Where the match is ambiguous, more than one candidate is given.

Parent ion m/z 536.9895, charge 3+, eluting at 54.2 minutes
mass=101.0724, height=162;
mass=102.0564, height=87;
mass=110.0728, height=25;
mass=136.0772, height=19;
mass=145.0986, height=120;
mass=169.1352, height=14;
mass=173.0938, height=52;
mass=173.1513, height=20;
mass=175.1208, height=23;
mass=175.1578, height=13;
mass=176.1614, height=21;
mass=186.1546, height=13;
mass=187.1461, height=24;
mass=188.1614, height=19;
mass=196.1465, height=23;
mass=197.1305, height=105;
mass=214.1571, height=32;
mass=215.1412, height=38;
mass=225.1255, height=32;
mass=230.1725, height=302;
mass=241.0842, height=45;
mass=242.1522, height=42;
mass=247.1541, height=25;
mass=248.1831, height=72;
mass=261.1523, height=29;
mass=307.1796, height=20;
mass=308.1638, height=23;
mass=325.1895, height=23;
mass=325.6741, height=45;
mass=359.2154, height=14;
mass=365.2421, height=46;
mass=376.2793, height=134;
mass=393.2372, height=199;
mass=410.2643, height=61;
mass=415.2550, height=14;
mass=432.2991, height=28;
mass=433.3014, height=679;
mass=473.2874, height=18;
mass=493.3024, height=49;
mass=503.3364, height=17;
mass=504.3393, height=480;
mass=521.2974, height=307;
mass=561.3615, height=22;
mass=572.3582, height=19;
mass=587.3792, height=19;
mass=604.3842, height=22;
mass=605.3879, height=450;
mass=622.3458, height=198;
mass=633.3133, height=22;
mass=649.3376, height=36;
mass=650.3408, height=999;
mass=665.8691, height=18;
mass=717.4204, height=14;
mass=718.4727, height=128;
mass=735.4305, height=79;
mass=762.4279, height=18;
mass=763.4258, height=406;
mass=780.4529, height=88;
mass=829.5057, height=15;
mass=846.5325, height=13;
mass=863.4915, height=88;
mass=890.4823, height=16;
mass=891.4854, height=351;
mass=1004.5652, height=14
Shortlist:
#1 [TMT6plex]-YQELQITAGK[TMT6plex], probability 0.99
Mods: a TMT 6/10/11-plex tag on the N-terminus and a TMT 6/10/11-plex tag on K10
Calculated mass: 1607.9289 Da
Share of listed intensity explained: 87%
Bonds covered: 9 of 9
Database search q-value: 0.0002
Observed mass: 1607.947 Da
Residues the ladder does not order: none
Assigned peaks:
376.2793	y1 +K[TMT6plex]
433.3014	y2 +G
504.3393	y3 +A
605.3879	y4 +T
718.4727	y5 +I
846.5325	y6 +Q
393.2372	b1 +[TMT6plex]-Y
521.2974	b2 +Q
650.3408	b3 +E
763.4258	b4 +L
891.4854	b5 +Q
1004.5652	b6 +I
587.3792	y4-H2O
829.5057	y6-NH3
415.2550	y6-NH3^2+
633.3133	b3-NH3
365.2421	a1
493.3024	a2
622.3458	a3
735.4305	a4
863.4915	a5
145.0986	internal-TA-CO
173.0938	internal-TA
187.1461	internal-IT-CO
197.1305	internal-IT-H2O
214.1571	internal-LQ-CO
215.1412	internal-IT
242.1522	internal-LQ
101.0724	immonium Q
102.0564	immonium E
136.0772	immonium Y
230.1725	tag ion

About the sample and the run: Sample conditions: organism: Mus musculus; material: skin; treatment: vehicle (propylene glycol, ethanol, water); time: 1 week; fraction: 4. Proteolysis was carried out with trypsin. Mass spectrometer Q Exactive, fragmentation HCD.